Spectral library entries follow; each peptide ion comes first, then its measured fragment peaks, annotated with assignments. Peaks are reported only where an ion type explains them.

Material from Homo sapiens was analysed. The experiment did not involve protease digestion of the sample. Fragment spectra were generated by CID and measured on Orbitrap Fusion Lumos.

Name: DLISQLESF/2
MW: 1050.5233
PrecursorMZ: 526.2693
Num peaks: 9
253.119 72 y2
342.202 43 b3
382.164 38 y3
495.245 69 y4
557.294 49 b5
670.379 59 b6
710.337 38 y6
799.421 100 b7
886.454 35 b8
Confidence in the match: 0.99

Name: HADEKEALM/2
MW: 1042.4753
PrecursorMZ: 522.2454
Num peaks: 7
209.102 28 b2
438.712 13 b8-H2O(2+)
447.718 100 b8(2+)
453.173 15 b4
720.359 17 y6
781.348 16 b7
835.387 41 y7
Confidence in the match: 0.99

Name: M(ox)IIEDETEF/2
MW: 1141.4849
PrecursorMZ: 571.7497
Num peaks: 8
166.086 7 y1
277.118 2 y2-H2O
396.176 4 y3
503.251 2 b4
747.318 8 b6
848.370 5 b7
959.414 11 b8-H2O
977.423 100 b8
Confidence in the match: 0.95

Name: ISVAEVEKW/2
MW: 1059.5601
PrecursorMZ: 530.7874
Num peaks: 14
173.129 18 a2
201.124 22 b2
205.097 44 y1
282.182 30 b3-H2O
333.193 28 y2
462.235 28 y3
561.304 36 y4
690.343 40 y5
710.374 19 b7-H2O
728.384 30 b7
761.386 93 y6
856.483 100 b8
860.453 89 y7
947.489 32 y8
Confidence in the match: 0.99

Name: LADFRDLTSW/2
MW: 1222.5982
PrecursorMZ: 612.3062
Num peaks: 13
205.098 26 y1
292.130 51 y2
393.178 15 y3
501.258 9 b9-H2O(2+)
718.352 8 b6
777.394 11 y6
831.439 72 b7
914.470 10 b8-H2O
924.459 14 y7
932.486 100 b8
1001.507 14 b9-H2O
1019.518 86 b9
1039.486 42 y8
Confidence in the match: 0.99